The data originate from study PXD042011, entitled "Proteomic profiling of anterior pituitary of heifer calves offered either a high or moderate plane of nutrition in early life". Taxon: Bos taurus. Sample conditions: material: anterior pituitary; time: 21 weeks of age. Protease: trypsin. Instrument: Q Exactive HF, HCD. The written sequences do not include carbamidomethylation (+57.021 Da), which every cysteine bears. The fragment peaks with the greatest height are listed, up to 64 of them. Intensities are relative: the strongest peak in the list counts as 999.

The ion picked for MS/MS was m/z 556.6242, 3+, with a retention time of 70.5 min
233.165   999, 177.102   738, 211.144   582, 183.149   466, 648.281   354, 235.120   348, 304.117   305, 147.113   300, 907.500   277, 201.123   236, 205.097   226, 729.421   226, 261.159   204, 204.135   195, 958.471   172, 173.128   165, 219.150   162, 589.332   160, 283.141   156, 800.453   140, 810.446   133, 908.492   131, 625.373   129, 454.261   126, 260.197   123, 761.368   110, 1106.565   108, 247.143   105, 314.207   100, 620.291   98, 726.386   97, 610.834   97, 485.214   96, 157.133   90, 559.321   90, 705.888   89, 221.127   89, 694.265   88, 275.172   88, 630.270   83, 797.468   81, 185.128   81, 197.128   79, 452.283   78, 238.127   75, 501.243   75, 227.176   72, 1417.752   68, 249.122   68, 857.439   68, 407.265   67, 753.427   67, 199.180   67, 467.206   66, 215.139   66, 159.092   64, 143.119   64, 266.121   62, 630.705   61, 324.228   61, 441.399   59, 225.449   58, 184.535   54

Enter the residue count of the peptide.
Length: 14 residues.

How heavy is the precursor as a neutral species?
The expression (m/z − 1.00728) × 3 evaluates to 1666.851 Da.

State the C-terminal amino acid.
Lysine, written K.

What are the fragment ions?
y1+ +K (147.113), y2+ +I (260.197), y3+ +F (407.265), y3++ (204.135), y5+ +FA (625.373), y6+ +Q (753.427), y7+ +G (810.446), y8+ +P (907.500), y8++ (454.261), b2+ +PH (235.120), b4+ +SY (485.214), b5+ +Y (648.281), b6+ +L (761.368), b4-H2O+ (467.206), b5-H2O+ (630.270), internal-PGQ (283.141), internal-PGQFA (501.243)

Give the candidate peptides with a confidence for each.
PHSYYLPGQFAFIK
Estimated probability: 99%

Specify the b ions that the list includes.
b2, b4, b5 and b6.

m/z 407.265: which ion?
That's y3+ at m/z 407.265, in other words the last 3 residues (FIK), charge 1+.

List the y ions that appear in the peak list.
y1, y2, y3, y5, y6, y7 and y8.

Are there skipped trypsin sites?
Missed cleavages: none.